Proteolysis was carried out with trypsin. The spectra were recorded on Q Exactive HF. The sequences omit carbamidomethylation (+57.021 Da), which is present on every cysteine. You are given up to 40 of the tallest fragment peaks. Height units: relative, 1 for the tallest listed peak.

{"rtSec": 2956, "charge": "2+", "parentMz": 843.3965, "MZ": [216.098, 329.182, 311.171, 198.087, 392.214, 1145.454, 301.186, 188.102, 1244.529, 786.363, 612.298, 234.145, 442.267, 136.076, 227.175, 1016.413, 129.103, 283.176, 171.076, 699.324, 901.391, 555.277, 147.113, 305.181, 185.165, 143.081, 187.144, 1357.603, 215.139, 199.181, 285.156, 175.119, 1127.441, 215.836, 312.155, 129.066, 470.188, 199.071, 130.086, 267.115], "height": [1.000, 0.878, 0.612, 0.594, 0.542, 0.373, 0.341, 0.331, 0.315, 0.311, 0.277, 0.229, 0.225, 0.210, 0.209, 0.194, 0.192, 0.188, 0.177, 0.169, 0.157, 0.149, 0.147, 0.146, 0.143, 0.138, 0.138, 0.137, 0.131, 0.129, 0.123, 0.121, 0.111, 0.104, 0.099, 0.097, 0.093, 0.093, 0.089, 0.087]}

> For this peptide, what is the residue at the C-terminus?
The residue is lysine (K).

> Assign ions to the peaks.
y1-H2O	129.103
y1-NH3	130.086
immonium Y	136.076
y1	147.113
internal TL-CO	187.144
a2	188.102
b2-H2O	198.087
b2-NH3	199.071
internal LL-CO	199.181
internal TL	215.139
b2	216.098
internal LL	227.175
y2	234.145
a3	301.186
y3	305.181
b3-H2O	311.171
b3-NH3	312.155
b3	329.182
y4	392.214
b4	442.267
y5	555.277
y6	612.298
y7	699.324
y8	786.363
y9	901.391
y10	1016.413
y11-H2O	1127.441
y11	1145.454
y12	1244.529
y13	1357.603

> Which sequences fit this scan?
NTLLVEDDSSGYSASK [very high]